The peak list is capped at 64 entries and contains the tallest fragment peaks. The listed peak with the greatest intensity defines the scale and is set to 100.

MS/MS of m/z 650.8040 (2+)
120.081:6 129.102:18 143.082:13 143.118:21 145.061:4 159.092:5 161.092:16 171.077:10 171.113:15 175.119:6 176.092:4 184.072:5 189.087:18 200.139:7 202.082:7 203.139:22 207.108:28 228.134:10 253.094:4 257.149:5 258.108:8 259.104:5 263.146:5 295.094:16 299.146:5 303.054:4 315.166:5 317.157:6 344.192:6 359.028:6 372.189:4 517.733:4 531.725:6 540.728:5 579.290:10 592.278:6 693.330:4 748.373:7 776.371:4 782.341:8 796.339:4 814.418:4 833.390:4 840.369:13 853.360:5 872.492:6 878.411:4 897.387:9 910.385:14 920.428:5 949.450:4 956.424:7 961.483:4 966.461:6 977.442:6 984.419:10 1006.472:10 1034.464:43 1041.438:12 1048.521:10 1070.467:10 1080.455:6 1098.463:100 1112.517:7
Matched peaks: y2 = 203.139, y10 = 878.411, y12 = 1112.517, b2 = 189.087, b5 = 579.290, b7 = 693.330, b8 = 840.369, b9 = 897.387, b10 = 984.419, b11 = 1041.438, b12 = 1098.463, y10-CH4SO = 814.418, y11-CH4SO = 961.483, y12-CH4SO = 1048.521, b2-H2O = 171.077, b3-H2O = 258.108, b8-CH4SO = 776.371, b9-CH4SO = 833.390, b10-CH4SO = 920.428, b11-CH4SO = 977.442, b12-CH4SO = 1034.464, b12-H2O = 1080.455, b12-H2O(2+) = 540.728, a2 = 161.092, a10 = 956.424, a12 = 1070.467, internal-GL-CO = 143.118, internal-GS = 145.061, internal-GL = 171.113, internal-GSG-H2O = 184.072, internal-GSG = 202.082, internal-GGL = 228.134, internal-GSGG = 259.104, internal-SGGL = 315.166, imm. F = 120.081
First choice: STSFRGGM(ox)GSGGLA
Probability: 99%
Share of listed intensity explained: 66%
Cleavages seen: 9 of 13
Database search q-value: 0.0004
Protein match: Keratin, type I cytoskeletal 18 (KRT18, P05783)
Measured neutral mass: 1299.593 Da
Peptide ends: one end was not made by the enzyme
Residues whose order the peaks leave open: S1-T2, S3-F4, L13-A14

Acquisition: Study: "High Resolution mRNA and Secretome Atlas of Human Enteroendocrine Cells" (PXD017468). The sample under study is from Homo sapiens. Sample details: material: organoid conditioned medium; treatment: forskolin; dose: 10 µM; time: 24 h secretion after 5 days differentiation; extract: 10 kDa filtrate, endogenous peptides. The digest was prepared with trypsin. For these measurements the instrument was Q Exactive HF and fragmentation was done by HCD.